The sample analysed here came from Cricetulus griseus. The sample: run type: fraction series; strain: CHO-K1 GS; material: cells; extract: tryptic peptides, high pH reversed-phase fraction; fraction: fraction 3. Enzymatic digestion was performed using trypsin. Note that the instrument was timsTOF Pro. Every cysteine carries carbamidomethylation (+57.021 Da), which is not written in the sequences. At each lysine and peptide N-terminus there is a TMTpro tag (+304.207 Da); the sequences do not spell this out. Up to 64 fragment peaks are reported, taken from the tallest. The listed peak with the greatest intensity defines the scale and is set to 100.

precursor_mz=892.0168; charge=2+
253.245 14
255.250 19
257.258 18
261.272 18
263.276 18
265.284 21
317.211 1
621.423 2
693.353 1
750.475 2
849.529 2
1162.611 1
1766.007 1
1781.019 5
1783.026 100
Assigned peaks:
ion	m/z
y3 +GIK	621.423
y4 +E	750.475
y5 +V	849.529
b3 +QME	693.353
b7	1162.611
precursor	1783.026
Suggested sequence: QMEQIVEGIK
Match confidence: high, 90%
Molecular formula: C66[13C]14H137N15[15N]4O23S; Calculated monoisotopic mass: 1782.0207 Da; Error: -0.9 ppm; Matched intensity: 49%; Bond coverage: 4 of 9; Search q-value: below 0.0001; Protein: Coiled-coil domain-containing protein 93 (Ccdc93, G3H5F2); Measured neutral mass: 1782.019 Da